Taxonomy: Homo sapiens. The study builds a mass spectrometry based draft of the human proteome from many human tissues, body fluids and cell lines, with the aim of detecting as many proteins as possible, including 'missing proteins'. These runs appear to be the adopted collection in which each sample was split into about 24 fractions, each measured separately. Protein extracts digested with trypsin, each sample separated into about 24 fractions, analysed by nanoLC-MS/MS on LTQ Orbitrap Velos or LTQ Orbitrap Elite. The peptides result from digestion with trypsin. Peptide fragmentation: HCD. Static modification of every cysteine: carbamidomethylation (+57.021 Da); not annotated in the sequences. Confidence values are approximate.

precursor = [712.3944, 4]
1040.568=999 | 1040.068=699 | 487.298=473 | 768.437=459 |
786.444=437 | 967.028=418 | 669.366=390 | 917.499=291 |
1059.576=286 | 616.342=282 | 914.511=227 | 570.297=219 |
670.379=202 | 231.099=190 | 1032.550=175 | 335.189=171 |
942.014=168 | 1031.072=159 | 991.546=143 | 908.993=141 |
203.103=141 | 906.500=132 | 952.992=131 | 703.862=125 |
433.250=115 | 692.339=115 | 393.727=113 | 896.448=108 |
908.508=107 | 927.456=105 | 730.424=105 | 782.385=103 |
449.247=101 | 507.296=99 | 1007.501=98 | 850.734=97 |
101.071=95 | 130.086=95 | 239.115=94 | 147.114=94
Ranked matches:
* DGRLQVVPVAANQREVTVQGLEPSRK, confident
Mods: none | Molecular formula: C121H208N40O39 | Theoretical neutral mass: 2845.5522 Da | Error: -1.3 ppm | Neutral mass: 2845.548 Da | Order not shown by the fragments: D1-Q5, A11-T17, P23-R25
Explained peaks:
147.11: y1
487.30: y4
616.34: y5
786.44: y7
393.73: y7 2+
914.51: y8
507.30: y9 2+
906.50: y16 2+
942.01: y17 2+
991.55: y18 2+
1040.07: y19 2+
570.30: b5
669.37: b6
335.19: b6 2+
768.44: b7
433.25: b8 2+
917.50: b17 2+
967.03: b18 2+
1031.07: b19 2+
1059.58: b20 2+
130.09: y1-NH3
449.25: y8-NH3 2+
908.51: b17-H2O 2+
908.99: b17-NH3 2+
101.07: imm(Q)
1040.57: y19 2+ M+1